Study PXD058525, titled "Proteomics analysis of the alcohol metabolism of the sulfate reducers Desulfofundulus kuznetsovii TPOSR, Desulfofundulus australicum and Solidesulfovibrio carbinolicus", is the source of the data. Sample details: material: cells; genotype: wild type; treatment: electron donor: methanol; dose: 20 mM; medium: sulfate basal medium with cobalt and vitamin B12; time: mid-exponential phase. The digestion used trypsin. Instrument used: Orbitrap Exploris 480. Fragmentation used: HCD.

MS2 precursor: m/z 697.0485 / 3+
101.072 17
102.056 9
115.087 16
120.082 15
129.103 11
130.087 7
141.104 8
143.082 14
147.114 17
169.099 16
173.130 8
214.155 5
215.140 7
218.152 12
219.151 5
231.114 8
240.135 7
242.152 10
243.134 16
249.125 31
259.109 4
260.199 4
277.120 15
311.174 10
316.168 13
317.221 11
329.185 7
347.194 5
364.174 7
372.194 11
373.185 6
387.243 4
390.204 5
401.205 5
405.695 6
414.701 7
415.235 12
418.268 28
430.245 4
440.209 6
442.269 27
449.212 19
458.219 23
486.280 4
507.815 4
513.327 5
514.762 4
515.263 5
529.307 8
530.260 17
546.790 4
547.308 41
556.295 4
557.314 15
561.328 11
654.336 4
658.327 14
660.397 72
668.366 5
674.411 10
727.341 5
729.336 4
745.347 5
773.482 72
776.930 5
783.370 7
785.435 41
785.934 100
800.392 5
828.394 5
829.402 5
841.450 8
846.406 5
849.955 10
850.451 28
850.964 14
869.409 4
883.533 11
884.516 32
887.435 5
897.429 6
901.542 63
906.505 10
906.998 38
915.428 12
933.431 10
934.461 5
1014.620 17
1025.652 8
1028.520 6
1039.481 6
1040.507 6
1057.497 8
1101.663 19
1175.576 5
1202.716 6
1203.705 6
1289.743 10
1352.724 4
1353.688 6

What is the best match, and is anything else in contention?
{"AAPAFVDQSTSIQLLETGIK": "99%"}

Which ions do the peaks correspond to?
101.072 -> immonium Q, 102.056 -> immonium E, 115.087 -> a2, 120.082 -> immonium F, 129.103 -> y1-H2O, 130.087 -> y1-NH3, 141.104 -> internal-AP-CO, 143.082 -> b2, 147.114 -> y1, 169.099 -> internal-AP, 214.155 -> internal-IQ-CO, 215.140 -> internal-LE-CO, 240.135 -> b3, 242.152 -> internal-IQ, 243.134 -> internal-LE, 260.199 -> y2, 311.174 -> b4, 316.168 -> internal-PAF, 317.221 -> y3, 329.185 -> internal-SIQ, 387.243 -> y7++, 401.205 -> internal-LETG, 415.235 -> internal-PAFV, 418.268 -> y4, 442.269 -> y8-H2O++, 507.815 -> y9++, 529.307 -> y5-H2O, 547.308 -> y5, 557.314 -> b6, 654.336 -> b7-H2O, 658.327 -> internal-PAFVDQ, 660.397 -> y6, 773.482 -> y7, 783.370 -> b8-NH3, 800.392 -> b8, 869.409 -> b9-H2O, 883.533 -> y8-H2O, 884.516 -> y8-NH3, 887.435 -> b9, 901.542 -> y8, 1014.620 -> y9, 1057.497 -> b11-H2O, 1101.663 -> y10, 1202.716 -> y11, 1289.743 -> y12

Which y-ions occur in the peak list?
y1, y2, y3, y4, y5, y6, y7, y8, y9, y10, y11 and y12.

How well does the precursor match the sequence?
Theoretical m/z = 697.0440, thus error = +6.4 ppm.

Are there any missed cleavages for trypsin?
There are none.

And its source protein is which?
ATP synthase subunit beta (atpD, A0A4P6I4U9, Solidesulfovibrio carbinolicus), residues 122 to 141.